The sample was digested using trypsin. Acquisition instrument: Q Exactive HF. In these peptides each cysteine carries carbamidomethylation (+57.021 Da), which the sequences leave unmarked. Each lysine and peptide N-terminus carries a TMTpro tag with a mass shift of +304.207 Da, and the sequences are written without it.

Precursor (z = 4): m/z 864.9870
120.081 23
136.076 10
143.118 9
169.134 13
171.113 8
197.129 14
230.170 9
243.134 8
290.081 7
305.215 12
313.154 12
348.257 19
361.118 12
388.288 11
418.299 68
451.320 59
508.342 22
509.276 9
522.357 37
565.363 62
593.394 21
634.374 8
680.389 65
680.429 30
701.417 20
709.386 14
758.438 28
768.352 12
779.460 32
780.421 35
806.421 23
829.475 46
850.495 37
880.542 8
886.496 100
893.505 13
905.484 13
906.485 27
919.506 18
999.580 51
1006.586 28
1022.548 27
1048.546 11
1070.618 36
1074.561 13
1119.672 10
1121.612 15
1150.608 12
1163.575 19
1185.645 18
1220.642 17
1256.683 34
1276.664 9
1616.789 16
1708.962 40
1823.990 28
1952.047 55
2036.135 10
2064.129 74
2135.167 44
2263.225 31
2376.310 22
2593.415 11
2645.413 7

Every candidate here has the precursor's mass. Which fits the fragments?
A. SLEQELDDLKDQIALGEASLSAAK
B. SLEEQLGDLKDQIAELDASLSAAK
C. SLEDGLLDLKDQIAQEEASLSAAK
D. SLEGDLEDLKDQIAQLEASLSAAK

D fits best.

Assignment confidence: 99%
Explained peaks:
305.215,cleaved tag
451.320,y1
522.357,y2
593.394,y3
634.374,b3
680.429,y4
806.421,b5
880.542,y6
919.506,b6
1048.546,b7
1163.575,b8
1276.664,b9
1708.962,b10
1823.990,b11
1952.047,b12